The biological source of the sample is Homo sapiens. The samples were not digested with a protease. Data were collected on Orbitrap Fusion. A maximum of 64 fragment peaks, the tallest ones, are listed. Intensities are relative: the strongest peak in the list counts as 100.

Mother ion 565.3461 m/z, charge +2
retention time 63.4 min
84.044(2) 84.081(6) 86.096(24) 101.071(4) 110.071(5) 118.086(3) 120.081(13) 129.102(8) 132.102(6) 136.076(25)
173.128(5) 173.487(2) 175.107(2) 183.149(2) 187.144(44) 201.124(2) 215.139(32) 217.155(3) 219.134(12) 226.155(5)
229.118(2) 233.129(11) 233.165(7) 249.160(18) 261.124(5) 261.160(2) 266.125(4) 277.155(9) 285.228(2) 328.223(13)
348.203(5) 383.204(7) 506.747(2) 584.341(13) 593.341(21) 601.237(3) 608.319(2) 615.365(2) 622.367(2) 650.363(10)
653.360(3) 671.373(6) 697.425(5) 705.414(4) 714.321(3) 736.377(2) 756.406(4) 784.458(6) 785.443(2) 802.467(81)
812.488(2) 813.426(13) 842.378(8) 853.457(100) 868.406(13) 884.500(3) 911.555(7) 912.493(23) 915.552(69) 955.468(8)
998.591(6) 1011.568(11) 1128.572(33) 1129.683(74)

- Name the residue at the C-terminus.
  Leucine or isoleucine (L/I)

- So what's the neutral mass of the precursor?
  In daltons, 1128.678, from (m/z − 1.00728) × 2.

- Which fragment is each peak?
  y1 +L 132.102, y2 +S 219.134, y7 705.414, y8 +P 802.467, y9 +L 915.552, b2 +TI 215.139, b3 +L 328.223, b8 812.488, b9 +V 911.555, b10 +S 998.591, y2-H2O 201.124, y8-H2O 784.458, y8-NH3 785.443, a2 187.144, parent 1129.683, PKTGTV internal 584.341, immonium K-NH3 84.081, immonium L/I 86.096

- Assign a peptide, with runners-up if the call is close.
    TILPKTGTVSL (99%)
Probable co-eluting peptide: YLPYPIHQV/2 at m/z 565.31, with y1 118.086, b2 277.155, y3 383.204, y5 593.341, y6 756.406, y7 853.457